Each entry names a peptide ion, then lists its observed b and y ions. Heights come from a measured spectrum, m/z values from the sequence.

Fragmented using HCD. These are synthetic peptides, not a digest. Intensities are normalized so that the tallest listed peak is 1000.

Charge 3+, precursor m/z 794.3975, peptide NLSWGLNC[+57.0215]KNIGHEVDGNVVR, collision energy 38
[
	175.119: 350 "y1"
	228.134: 596 "b2"
	274.187: 48 "y2"
	315.166: 144 "b3"
	373.256: 44 "y3"
	487.299: 31 "y4"
	512.762: 68 "y9++"
	544.320: 1000 "y5"
	558.267: 26 "b5"
	654.836: 52 "y12++"
	659.347: 241 "y6"
	718.884: 69 "y13++"
	758.416: 351 "y7"
	798.899: 74 "y14++"
	855.921: 76 "y15++"
	887.458: 402 "y8"
	912.463: 24 "y16++"
	940.973: 111 "y17++"
	1024.517: 214 "y9"
	1034.013: 39 "y18++"
	1073.520: 26 "b9"
	1077.529: 49 "y19++"
	1081.538: 618 "y10"
	1194.623: 225 "y11"
	1308.666: 253 "y12"
	1436.760: 59 "y13"
	1596.791: 33 "y14"
]

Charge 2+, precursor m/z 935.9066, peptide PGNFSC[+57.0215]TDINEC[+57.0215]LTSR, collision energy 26
[
	155.081: 54 "b2"
	175.119: 171 "y1"
	262.151: 164 "y2"
	269.124: 589 "b3"
	363.199: 291 "y3"
	416.193: 457 "b4"
	476.283: 181 "y4"
	503.225: 210 "b5"
	636.313: 435 "y5"
	663.255: 144 "b6"
	764.303: 107 "b7"
	765.356: 353 "y6"
	801.848: 69 "y13++"
	858.869: 53 "y14++"
	879.399: 1000 "y7"
	992.483: 791 "y8"
	1106.457: 71 "b10"
	1107.510: 521 "y9"
	1208.558: 559 "y10"
	1235.500: 122 "b11"
	1368.588: 522 "y11"
	1455.620: 699 "y12"
	1602.689: 64 "y13"
]

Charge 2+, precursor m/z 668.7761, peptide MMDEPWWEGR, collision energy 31
[
	175.119: 34 "y1"
	232.140: 151 "y2"
	263.088: 149 "b2"
	361.183: 102 "y3"
	367.174: 10 "y5++"
	378.115: 273 "b3"
	415.701: 131 "y6++"
	507.158: 39 "b4"
	547.262: 166 "y4"
	603.256: 3 "y9++"
	604.211: 4 "b5"
	733.342: 132 "y5"
	790.290: 3 "b6"
	830.394: 1000 "y6"
	959.437: 188 "y7"
	976.369: 3 "b7"
	1074.464: 509 "y8"
	1205.504: 132 "y9"
]

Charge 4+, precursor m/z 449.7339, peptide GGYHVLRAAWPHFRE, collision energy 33
[
	115.050: 74 "b2"
	148.060: 101 "y1"
	226.119: 17 "y3++"
	229.119: 18 "y5+++"
	294.648: 96 "y4++"
	304.162: 49 "y2"
	343.174: 303 "y5++"
	371.198: 26 "b10+++"
	390.537: 29 "y9+++"
	392.217: 68 "b7++"
	415.172: 75 "b4"
	427.735: 103 "b8++"
	428.232: 162 "y10+++"
	436.214: 30 "y6++"
	451.230: 698 "y3"
	461.254: 361 "y11+++"
	463.254: 199 "b9++"
	506.941: 1000 "y12+++"
	561.295: 87 "y13+++"
	580.302: 41 "y14+++"
	588.289: 421 "y4"
	604.820: 22 "b11++"
	641.844: 251 "y10++"
	685.342: 377 "y5"
	691.378: 386 "y11++"
	759.907: 30 "y12++"
	925.500: 88 "b9"
	1111.580: 26 "b10"
]

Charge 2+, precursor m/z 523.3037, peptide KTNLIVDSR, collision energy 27
[
	175.119: 22 "y1"
	230.150: 55 "b2"
	262.151: 1000 "y2"
	295.169: 5 "y5++"
	344.193: 19 "b3"
	377.178: 38 "y3"
	457.277: 55 "b4"
	476.246: 152 "y4"
	570.361: 79 "b5"
	589.330: 230 "y5"
	669.429: 28 "b6"
	702.414: 94 "y6"
	784.456: 576 "b7"
	816.457: 294 "y7"
	917.505: 425 "y8"
]

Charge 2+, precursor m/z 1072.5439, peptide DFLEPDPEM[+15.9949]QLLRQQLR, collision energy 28
[
	175.119: 37 "y1"
	263.103: 20 "b2"
	288.203: 4 "y2"
	376.187: 19 "b3"
	416.262: 3 "y3"
	505.229: 11 "b4"
	544.320: 11 "y4"
	601.345: 24 "y9++"
	714.393: 1000 "y11++"
	820.433: 112 "y13++"
	884.954: 9 "y14++"
	941.496: 5 "y15++"
	1015.030: 175 "y16++"
]